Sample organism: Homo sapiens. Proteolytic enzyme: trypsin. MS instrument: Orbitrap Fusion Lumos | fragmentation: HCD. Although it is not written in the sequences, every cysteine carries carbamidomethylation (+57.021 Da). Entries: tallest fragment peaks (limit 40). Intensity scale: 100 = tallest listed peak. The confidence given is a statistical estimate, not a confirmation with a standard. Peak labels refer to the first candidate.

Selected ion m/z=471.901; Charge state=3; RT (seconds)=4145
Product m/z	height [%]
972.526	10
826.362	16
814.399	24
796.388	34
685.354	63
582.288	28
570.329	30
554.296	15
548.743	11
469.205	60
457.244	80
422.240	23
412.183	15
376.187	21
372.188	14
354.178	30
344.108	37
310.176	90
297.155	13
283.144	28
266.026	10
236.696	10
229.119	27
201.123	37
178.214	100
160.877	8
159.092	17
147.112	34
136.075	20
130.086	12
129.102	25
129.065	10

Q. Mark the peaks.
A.
147.112 y1
310.176 y2
457.244 y3
570.329 y4
685.354 y5
814.399 y6
372.188 b2
129.102 y1-H2O
130.086 y1-NH3
796.388 y6-H2O
354.178 b2-H2O
469.205 b3-H2O
582.288 b4-H2O
826.362 b6-H2O
201.123 int DL-CO
229.119 int DL
376.187 int DLF
136.075 imm Y

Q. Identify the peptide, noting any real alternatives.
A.
1) EK[+114.0429]DLEDLFYK: high

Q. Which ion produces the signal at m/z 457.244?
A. The signal at m/z 457.244 corresponds to y3, namely the last 3 residues (FYK), charge 1+.

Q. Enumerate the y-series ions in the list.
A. y1, y2, y3, y4, y5 and y6.

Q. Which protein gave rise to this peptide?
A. Serine/arginine-rich splicing factor 9 (SRSF9, Q13242), residues 27 to 36.